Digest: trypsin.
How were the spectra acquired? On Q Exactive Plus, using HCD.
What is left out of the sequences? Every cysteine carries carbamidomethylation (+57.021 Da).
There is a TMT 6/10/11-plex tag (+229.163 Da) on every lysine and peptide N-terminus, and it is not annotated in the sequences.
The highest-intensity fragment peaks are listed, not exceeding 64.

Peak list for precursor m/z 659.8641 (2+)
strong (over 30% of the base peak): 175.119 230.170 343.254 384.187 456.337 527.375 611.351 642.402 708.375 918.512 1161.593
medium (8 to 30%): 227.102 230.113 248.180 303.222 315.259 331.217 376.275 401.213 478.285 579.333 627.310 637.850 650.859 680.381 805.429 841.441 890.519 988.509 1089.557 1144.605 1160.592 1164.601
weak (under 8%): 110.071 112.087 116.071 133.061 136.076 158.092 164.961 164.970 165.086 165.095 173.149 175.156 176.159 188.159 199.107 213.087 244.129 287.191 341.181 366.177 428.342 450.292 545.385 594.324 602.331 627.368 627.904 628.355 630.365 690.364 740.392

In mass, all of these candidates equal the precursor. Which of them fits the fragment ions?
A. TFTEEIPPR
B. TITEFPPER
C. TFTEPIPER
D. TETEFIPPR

Which one? C, TFTEPIPER. b and y ions with a match: 10 for A, 6 for B, 13 for C and 5 for D.

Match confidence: near certain, 99%
Ions assigned:
imm R-NH3 112.087
y1-NH3 158.092
y1 175.119
int. EP-CO 199.107
int. EP 227.102
intact tag 230.170
a1 303.222
b1 331.217
y3-NH3 384.187
y3 401.213
a2 450.292
b2 478.285
b3 579.333
y5-NH3 594.324
y5 611.351
precursor-H2O 2+ 650.859
a4 680.381
b4-H2O 690.364
b4 708.375
y6 740.392
b5 805.429
y7 841.441
a6 890.519
b6 918.512
y8 988.509
b8 1144.605